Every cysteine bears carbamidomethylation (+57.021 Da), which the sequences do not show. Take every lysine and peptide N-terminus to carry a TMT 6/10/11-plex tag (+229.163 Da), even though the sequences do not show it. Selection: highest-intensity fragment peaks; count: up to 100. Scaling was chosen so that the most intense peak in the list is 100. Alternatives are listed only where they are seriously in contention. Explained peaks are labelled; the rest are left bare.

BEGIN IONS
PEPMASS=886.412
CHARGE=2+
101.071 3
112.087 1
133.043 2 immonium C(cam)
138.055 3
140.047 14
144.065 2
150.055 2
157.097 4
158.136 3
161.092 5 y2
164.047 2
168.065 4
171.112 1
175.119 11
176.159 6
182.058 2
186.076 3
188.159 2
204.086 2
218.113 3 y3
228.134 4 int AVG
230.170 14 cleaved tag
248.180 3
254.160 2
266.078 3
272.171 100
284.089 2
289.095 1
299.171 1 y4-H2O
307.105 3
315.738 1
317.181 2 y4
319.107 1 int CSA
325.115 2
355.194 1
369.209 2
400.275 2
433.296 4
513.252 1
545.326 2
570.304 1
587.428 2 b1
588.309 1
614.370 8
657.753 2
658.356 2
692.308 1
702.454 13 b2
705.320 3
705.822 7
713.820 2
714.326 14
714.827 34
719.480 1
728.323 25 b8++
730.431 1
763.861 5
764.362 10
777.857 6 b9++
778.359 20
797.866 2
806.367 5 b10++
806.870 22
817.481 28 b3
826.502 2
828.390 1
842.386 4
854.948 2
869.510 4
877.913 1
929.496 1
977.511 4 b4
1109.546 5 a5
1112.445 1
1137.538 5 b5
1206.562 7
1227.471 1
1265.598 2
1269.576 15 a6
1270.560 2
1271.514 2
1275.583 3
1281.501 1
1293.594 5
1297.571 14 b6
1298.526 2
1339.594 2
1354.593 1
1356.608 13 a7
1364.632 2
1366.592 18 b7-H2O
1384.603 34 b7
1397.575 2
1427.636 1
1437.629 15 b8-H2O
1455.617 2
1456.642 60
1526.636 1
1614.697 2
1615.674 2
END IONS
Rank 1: KDDCCCSAVGAA (almost certain)
Matched intensity: 35%; Protein: Uncharacterized protein (NEMVEDRAFT_v1g224395, A7TA59); Position in protein: 85-96; Neutral mass: 1770.809 Da; Termini: one end was not made by the enzyme

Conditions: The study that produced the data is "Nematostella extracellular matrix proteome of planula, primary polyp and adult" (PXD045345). The analysed material came from Nematostella vectensis. The sample: material: decellularized mesoglea (extracellular matrix). Digestion enzyme: trypsin. MS/MS acquired on Q Exactive.